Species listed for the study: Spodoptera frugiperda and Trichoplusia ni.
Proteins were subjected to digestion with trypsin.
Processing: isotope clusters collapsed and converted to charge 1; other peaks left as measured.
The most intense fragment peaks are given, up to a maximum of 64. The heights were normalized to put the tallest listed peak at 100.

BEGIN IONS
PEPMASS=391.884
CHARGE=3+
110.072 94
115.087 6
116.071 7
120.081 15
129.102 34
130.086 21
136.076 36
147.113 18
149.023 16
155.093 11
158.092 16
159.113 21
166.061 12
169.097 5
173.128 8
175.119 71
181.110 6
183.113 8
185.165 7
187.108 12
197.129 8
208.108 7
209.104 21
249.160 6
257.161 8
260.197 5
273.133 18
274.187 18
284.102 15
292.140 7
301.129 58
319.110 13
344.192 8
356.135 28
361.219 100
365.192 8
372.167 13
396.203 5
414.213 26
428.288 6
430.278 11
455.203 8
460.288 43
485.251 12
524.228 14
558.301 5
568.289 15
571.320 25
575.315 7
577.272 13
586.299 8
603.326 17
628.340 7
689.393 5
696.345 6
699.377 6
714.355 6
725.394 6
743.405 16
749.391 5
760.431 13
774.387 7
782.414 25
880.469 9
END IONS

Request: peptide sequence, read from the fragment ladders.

The precursor sits at m/z 391.884 with charge 3+, so the neutral mass is 1172.630 Da.

From a start of water plus a proton (19.018), the y ions read from the C-terminal end:
y1 175.119: +156.101 = R
y2 274.187: +99.068 = V
y3 361.219: +87.032 = S
y4 460.288: +99.069 = V
y6 689.393: +229.105 = a gap consistent with Q + T
y7 760.431: +71.038 = A
From the last y ion up to MH+: 413.21 = a stretch of undetermined residues

The b ladder begins at 1.007 (a proton) and is read from the N-terminus:
b(n) 414.213: +413.206 = a stretch of undetermined residues
b(n) 485.251: +71.038 = A
b(n) 586.299: +101.048 = T
b(n) 714.355: +128.056 = Q

From these steps alone: [413.206 Da]ATQVSVR.

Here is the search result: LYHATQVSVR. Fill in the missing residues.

413.206 Da is LYH, whose residues add up to 413.206.
Peptide mass: 1172.630 Da (calculated).

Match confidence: very high, 99%
Fragment assignments:
175.119: y1 +R
274.187: y2 +V
361.219: y3 +S
460.288: y4 +V
689.393: y6 +TQ
760.431: y7 +A
414.213: b3 +LYH
485.251: b4 +A
586.299: b5 +T
714.355: b6 +Q
158.092: y1-NH3
257.161: y2-NH3
344.192: y3-NH3
571.320: y5-NH3
743.405: y7-NH3
880.469: y8-NH3
396.203: b3-H2O
568.289: b5-H2O
696.345: b6-H2O
249.160: a2
558.301: a5
159.113: internal VS-CO
169.097: internal VS-H2O
181.110: internal HA-CO
187.108: internal VS
209.104: internal HA
273.133: internal YH-CO
301.129: internal YH
372.167: internal YHA
110.072: imm H
136.076: imm Y